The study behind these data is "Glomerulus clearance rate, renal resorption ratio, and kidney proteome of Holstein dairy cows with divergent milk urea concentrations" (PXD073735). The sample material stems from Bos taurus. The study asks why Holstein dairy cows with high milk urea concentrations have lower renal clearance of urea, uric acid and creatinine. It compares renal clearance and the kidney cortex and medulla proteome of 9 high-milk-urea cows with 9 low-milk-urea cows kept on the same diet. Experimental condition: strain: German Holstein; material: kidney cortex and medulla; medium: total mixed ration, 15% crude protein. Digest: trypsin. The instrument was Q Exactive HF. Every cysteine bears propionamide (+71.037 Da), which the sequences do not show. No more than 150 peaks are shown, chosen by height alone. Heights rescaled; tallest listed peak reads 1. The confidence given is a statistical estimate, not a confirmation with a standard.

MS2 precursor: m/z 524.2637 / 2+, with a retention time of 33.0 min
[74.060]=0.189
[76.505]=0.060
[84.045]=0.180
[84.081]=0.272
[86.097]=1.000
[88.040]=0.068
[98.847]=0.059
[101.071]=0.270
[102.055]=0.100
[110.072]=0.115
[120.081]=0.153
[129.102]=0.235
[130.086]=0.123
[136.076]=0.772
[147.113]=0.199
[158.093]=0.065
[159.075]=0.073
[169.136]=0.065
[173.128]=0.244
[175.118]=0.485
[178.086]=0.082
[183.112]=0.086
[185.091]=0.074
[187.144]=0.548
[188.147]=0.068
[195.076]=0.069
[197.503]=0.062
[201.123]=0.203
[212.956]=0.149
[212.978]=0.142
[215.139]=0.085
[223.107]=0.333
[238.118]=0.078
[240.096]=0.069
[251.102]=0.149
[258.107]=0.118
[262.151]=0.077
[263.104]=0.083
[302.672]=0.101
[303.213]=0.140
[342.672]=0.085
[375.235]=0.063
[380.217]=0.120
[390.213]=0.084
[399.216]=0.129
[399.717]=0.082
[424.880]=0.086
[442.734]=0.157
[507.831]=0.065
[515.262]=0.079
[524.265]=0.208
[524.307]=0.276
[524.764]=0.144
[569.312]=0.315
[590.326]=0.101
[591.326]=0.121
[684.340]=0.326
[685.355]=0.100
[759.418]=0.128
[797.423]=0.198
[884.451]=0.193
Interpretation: YSLDGHTVR [near certain]
PTMs: none
Elemental formula: C45H70N14O15
Mass error: -1.6 ppm
Share of listed intensity explained: 55%
Cleavages seen: 6 of 8
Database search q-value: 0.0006
Source protein: Amine oxidase (AOC1, Q3MHQ1)
Organism: Bos taurus
Neutral mass: 1046.513 Da
Interpreted peaks: imm. T (74.060) | imm. L/I (86.097) | imm. D (88.040) | imm. H (110.072) | imm. Y (136.076) | y1-NH3 (158.093) | int. SL-CO (173.128) | y1 (175.118) | int. SL-H2O (183.112) | int. SL (201.123) | a2 (223.107) | b2 (251.102) | y6(2+) (342.672) | y3 (375.235) | y7-H2O(2+) (390.213) | y7(2+) (399.216) | y7(2+)+i (399.717) | y8(2+) (442.734) | prec-H2O(2+) (515.262) | prec(2+) (524.265) | prec(2+)+i (524.764) | y5 (569.312) | y6 (684.340) | y7 (797.423) | y8 (884.451)